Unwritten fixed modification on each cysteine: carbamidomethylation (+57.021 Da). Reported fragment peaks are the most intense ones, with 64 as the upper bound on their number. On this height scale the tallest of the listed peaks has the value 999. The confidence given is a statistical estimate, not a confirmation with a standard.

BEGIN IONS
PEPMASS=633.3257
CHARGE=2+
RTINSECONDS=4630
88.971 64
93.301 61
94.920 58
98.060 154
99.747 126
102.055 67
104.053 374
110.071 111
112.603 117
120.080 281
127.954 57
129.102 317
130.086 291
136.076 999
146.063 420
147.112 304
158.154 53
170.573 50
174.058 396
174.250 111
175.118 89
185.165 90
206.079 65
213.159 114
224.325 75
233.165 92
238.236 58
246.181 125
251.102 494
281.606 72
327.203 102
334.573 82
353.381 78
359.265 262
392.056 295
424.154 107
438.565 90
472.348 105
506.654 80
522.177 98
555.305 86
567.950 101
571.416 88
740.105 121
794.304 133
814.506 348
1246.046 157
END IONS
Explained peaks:
m/z 102.055: immonium E
m/z 104.053: immonium M
m/z 129.102: y1-H2O
m/z 130.086: y1-NH3
m/z 136.076: immonium Y
m/z 146.063: a1
m/z 147.112: y1
m/z 174.058: b1
m/z 185.165: internal VL-CO
m/z 213.159: internal VL
m/z 246.181: y2
m/z 327.203: internal NVL
m/z 359.265: y3
m/z 424.154: a3
m/z 472.348: y4
m/z 571.416: y5
m/z 794.304: b6
m/z 814.506: y7
Proposed peptide: [+42.0106]-MDYENVLLVK
Assignment confidence: secure
PTMs: acetylation on the N-terminus
Precursor mass error: -0.4 ppm
Intensity explained: 58%
Bonds covered: 7 of 9
Protein's organism: Schistosoma mansoni
Neutral mass: 1264.637 Da

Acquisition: Species of origin: Schistosoma mansoni. Experimental condition: material: esophageal fragment of adult worm; time: adult, 45 days after mouse infection. Proteins were proteolysed with trypsin. MS/MS acquired on Q Exactive HF.